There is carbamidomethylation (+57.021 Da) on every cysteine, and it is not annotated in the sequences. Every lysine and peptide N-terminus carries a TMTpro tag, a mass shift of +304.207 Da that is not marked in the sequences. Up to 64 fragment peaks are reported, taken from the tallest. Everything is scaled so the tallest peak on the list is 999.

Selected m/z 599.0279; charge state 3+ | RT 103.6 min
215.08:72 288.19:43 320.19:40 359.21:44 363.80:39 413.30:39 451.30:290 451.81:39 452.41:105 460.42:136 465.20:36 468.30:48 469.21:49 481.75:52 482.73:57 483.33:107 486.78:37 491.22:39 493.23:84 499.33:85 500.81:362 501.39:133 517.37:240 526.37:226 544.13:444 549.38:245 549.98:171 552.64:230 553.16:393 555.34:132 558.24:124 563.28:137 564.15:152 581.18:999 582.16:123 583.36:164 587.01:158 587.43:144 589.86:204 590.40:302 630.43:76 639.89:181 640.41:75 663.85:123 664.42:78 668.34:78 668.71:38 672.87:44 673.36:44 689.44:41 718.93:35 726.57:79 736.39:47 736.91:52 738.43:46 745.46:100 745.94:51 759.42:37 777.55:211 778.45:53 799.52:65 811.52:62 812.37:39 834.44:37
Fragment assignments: 288.19: y2; 359.21: y3; 460.42: y4; 517.37: y5; 777.55: y7; 689.44: y13^2; 583.36: b8^2; 639.89: b9^2; 499.33: y5-H2O; 500.81: b7-H2O^2; 745.46: b12-H2O^2; 778.45: y7 M+1
Top candidate: LTELGTVFIGTALR (fairly confident, 90%)
Mods: only the fixed ones | Formula: C76[13C]7H140N18[15N]2O23 | Error: +2.4 ppm | Cleavages seen: 7 of 13 | Protein match: SalK (KY5_7115c, A0A291QKZ4) | Location: 271-284 | Protein's organism: Streptomyces formicae | Observed mass: 1794.062 Da | Order not shown by the fragments: T2-V7, L13-R14

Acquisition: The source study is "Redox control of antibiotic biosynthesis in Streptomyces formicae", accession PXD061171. The sample analysed here came from Streptomyces formicae. Sample conditions: material: whole-cell biomass; medium: SFM agar; time: 5 days growth. Protease used: trypsin. Precursors were fragmented using CID; instrument: Orbitrap Eclipse. Low-resolution MS/MS; allow 0.5 m/z on fragment masses.